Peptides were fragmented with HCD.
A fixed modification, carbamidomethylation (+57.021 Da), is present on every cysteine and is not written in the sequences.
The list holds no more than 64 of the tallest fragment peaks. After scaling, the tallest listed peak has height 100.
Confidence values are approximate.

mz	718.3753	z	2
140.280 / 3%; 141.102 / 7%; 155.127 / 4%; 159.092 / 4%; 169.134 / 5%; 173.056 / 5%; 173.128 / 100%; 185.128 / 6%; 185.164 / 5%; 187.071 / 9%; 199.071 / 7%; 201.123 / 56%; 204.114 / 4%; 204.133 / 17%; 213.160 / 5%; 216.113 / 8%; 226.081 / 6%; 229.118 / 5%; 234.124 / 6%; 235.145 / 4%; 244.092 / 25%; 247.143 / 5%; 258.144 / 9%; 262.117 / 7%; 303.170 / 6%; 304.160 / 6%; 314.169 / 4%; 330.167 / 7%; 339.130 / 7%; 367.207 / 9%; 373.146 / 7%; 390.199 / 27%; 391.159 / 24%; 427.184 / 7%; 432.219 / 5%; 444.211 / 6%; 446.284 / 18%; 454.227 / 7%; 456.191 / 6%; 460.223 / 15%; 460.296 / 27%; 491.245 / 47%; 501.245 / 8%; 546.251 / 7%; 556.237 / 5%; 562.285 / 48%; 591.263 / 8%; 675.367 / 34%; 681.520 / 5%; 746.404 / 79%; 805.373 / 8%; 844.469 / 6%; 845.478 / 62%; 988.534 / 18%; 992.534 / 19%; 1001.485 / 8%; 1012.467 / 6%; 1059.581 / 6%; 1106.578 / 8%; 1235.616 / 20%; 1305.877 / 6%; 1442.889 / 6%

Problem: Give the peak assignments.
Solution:
- y2 +KG, 204.133
- y4 +GE, 390.199
- y5 +T, 491.245
- y6 +A, 562.285
- y7 +L, 675.367
- y8 +A, 746.404
- y9 +V, 845.478
- y10 +F, 992.534
- y11 +N, 1106.578
- y12 +E, 1235.616
- b2 +TV, 201.123
- b3 +E, 330.167
- b4 +N, 444.211
- b4-NH3, 427.184
- a2, 173.128
- int. AL, 185.128
- int. GE, 187.071
- int. EN-H2O, 226.081
- int. VE, 229.118
- int. NF-CO, 234.124
- int. EN, 244.092
- int. FV, 247.143
- int. EK, 258.144
- int. NF, 262.117
- int. ENF, 391.159

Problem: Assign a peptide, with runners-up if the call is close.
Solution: TVENFVALATGEKG
Match confidence: very high
Could also be: none

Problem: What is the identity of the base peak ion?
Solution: m/z: 173.128 | Ion: a2 | Description: the first 2 residues (TV), charge 1+, minus CO

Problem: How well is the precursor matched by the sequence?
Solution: A theoretical m/z of 718.3750 puts the error at +0.4 ppm.

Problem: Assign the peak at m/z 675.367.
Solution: m/z: 675.367 | Ion: y7 | Description: the last 7 residues (LATGEKG), charge 1+

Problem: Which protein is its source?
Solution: Peptidyl-prolyl cis-trans isomerase C (PPIC, P45877), residues 66 to 79.